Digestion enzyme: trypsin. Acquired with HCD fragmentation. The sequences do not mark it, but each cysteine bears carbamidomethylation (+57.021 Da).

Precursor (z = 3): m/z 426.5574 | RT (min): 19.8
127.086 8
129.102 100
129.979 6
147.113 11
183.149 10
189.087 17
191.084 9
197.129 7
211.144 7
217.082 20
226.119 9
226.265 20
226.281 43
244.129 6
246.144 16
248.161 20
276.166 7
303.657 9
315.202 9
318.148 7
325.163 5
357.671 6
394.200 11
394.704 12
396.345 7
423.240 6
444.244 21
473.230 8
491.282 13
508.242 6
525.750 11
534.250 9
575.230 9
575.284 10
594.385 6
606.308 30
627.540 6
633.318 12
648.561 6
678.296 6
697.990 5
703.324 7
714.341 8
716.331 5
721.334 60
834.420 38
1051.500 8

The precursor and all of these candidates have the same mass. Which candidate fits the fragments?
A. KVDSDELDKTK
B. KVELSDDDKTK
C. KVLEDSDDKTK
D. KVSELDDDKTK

Candidate D, KVSELDDDKTK. In terms of matched b and y ions, the counts are 7 for A, 10 for B, 9 for C and 12 for D.

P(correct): 99%
Fragment annotation: 147.113 (y1), 248.161 (y2), 491.282 (y4), 246.144 (y4 2+), 606.308 (y5), 303.657 (y5 2+), 721.334 (y6), 834.420 (y7), 525.750 (y9 2+), 575.284 (y10 2+), 315.202 (b3), 444.244 (b4), 129.102 (y1-H2O), 703.324 (y6-H2O), 473.230 (y8-H2O 2+), 211.144 (b2-NH3), 189.087 (int. SE-CO), 217.082 (int. SE), 244.129 (int. DK)